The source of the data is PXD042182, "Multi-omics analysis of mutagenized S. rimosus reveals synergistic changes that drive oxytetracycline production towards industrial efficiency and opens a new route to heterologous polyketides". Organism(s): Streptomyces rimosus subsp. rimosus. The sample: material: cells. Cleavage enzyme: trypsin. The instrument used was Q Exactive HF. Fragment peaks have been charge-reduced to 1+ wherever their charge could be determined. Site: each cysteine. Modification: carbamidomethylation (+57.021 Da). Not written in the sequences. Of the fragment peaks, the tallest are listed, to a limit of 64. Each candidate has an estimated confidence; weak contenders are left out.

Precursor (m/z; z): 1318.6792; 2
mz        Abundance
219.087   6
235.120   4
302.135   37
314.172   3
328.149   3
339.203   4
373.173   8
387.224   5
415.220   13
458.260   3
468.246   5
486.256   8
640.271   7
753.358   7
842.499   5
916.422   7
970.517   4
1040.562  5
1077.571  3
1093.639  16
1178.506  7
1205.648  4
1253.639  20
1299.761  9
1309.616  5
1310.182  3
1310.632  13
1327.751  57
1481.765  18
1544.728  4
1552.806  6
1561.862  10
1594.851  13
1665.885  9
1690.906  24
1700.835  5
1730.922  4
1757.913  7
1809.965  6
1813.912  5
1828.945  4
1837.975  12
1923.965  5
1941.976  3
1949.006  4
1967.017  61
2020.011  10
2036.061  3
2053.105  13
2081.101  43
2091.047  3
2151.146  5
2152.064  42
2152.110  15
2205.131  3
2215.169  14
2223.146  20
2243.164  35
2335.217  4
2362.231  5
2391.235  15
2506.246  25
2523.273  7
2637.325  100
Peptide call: TAEIAPIQLRPHPHEFELYFDI
ID confidence: secure, 99%
Elemental formula: C124H182N30O34; Protein: Glutamine synthetase (glnA3, A0ABY3Z7X3); Protein's organism: Streptomyces rimosus; Measured neutral mass: 2635.344 Da; Order not shown by the fragments: T1-E3, P6-R10, P11-H12, P13-H14, F20-I22
Annotation: 302.14 [b3]; 314.17 [internal AEI]; 339.20 [internal PIQ]; 387.22 [a4]; 415.22 [b4]; 458.26 [a5]; 468.25 [b5-H2O]; 486.26 [b5]; 640.27 [internal PHEFE]; 753.36 [internal PHEFEL]; 1040.56 [b18 2+]; 1093.64 [b10]; 1299.76 [a12]; 1309.62 [y10]; 1327.75 [b12]; 1561.86 [b14]; 1690.91 [b15]; 1837.98 [b16]; 1949.01 [b17-H2O]; 1967.02 [b17]; 2205.13 [y18-NH3]; 2215.17 [a19]; 2243.16 [b19]; 2335.22 [y19]